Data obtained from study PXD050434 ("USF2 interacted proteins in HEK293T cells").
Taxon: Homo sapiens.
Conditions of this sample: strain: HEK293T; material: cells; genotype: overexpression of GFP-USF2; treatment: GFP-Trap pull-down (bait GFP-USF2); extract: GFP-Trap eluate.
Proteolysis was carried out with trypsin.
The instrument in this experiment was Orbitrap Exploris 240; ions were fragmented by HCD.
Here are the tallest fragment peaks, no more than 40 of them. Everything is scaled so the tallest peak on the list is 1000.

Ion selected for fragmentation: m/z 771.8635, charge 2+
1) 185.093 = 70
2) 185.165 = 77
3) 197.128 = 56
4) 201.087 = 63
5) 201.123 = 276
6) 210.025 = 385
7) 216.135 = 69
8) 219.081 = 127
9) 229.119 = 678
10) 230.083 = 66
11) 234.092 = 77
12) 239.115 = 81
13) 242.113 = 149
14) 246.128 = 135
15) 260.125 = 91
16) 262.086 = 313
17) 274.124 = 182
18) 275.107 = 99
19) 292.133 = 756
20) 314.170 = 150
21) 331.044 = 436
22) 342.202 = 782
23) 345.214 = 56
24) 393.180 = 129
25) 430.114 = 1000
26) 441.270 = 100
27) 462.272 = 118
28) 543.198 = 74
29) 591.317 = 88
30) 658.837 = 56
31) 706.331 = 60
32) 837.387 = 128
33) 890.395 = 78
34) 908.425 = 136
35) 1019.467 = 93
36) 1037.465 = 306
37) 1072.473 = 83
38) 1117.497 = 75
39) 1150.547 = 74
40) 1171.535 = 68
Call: FSKVEDMAELTC[Carbamidomethyl]L
Match confidence: almost certain
Alternatives: none found
PTMs: carbamidomethylation on C12; Molecular formula: C66H107N15O23S2; Theoretical neutral mass: 1541.7106 Da; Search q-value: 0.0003
Assigned peaks: [(292.133, "y2"), (1037.465, "b9"), (274.124, "y2-H2O"), (314.170, "internal-AEL"), (908.425, "b8"), (393.180, "y3"), (837.387, "b7"), (462.272, "b4"), (1019.467, "b9-H2O"), (591.317, "b5"), (1150.547, "b10")]